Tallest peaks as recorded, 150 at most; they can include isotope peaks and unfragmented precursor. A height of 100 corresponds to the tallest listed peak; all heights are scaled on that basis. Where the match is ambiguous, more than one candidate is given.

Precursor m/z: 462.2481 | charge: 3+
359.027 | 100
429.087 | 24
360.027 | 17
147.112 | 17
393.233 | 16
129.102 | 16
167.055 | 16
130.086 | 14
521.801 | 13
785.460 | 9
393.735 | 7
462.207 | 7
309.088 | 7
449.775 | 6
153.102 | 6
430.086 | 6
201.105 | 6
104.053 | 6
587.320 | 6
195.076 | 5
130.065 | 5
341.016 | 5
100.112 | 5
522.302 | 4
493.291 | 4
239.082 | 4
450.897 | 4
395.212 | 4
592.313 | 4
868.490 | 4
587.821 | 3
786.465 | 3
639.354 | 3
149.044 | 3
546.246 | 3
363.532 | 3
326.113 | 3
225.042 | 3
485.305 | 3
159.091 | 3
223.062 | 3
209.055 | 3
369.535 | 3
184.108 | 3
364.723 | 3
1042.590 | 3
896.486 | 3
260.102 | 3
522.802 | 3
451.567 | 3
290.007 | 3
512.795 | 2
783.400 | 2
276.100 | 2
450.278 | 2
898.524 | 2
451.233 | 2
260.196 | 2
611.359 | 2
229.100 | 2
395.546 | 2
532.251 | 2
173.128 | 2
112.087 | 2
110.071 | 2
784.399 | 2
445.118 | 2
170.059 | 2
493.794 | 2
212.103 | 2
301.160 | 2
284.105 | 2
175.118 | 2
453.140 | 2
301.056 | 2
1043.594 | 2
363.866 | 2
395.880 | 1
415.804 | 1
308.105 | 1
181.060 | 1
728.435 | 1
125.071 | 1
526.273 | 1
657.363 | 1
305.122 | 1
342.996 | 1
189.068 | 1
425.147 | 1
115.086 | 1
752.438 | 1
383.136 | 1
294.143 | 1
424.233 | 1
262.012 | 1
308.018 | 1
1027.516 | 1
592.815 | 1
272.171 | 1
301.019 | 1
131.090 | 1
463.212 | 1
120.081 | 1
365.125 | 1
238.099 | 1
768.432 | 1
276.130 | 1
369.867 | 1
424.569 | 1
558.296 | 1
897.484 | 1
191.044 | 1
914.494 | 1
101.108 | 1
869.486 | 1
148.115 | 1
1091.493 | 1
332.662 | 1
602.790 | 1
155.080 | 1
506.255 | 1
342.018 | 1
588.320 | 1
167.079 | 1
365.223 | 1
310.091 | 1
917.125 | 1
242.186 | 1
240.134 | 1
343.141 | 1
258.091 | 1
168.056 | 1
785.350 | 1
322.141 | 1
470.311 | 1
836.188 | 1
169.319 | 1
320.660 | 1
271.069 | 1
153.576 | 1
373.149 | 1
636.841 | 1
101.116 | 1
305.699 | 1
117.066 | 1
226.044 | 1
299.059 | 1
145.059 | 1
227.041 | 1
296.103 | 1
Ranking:
* NPMGSLGSRPGALK	99%
Molecular formula: C58H101N19O18S; Calculated monoisotopic mass: 1383.7293 Da; Precursor error: -4.9 ppm; Bond coverage: 10 of 13; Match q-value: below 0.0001; Protein: RNA polymerase, sigma-54 (Sigma N) factor (rpoN, A0A0K2G9L8); Neutral mass: 1383.722 Da
Annotated peaks:
ion	m/z
y1	147.11
y2	260.20
y5	485.31
y7	728.44
y7^2+	364.72
y8	785.46
y8^2+	393.23
y9^2+	449.78
y10^2+	493.29
y11	1042.59
y11^2+	521.80
y12^2+	587.32
y13^3+	424.23
b2	212.10
b3	343.14
y1-H2O	129.10
y1-NH3	130.09
y2-H2O	242.19
y8-NH3	768.43
y11-H2O^2+	512.80
b2-NH3	195.08
b3-NH3	326.11
b4-NH3	383.14
a2	184.11
internal MGS-H2O	258.09
internal MGS	276.10
internal GSR	301.16
internal PMGS	373.15
immonium K	101.11
immonium M	104.05
immonium R-NH3	112.09
y1-NH3 iso1	131.09
y1 iso1	148.12
y7^2+ iso1	365.22
y8^2+ iso1	393.74
y13^3+ iso1	424.57
y9^2+ iso1	450.28
y10^2+ iso1	493.79
y11^2+ iso1	522.30
y11^2+ iso2	522.80
y12^2+ iso1	587.82
y12^2+ iso2	588.32
y8 iso1	786.47
y11 iso1	1043.59

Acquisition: Sample organism: Nitrospira moscoviensis. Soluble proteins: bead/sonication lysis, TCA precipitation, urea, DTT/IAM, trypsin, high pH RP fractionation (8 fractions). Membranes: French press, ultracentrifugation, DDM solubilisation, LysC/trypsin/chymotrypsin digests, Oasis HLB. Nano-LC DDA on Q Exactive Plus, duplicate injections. Experimental condition: run type: fraction series; strain: M-1; genome: NZ_CP011801.1; material: cells; medium: NOB mineral salts medium with nitrite; setting: membrane bioreactor, steady state; extract: soluble protein fraction, high pH reversed-phase fractionated; fraction: high pH fraction 6. Proteolytic enzyme: trypsin.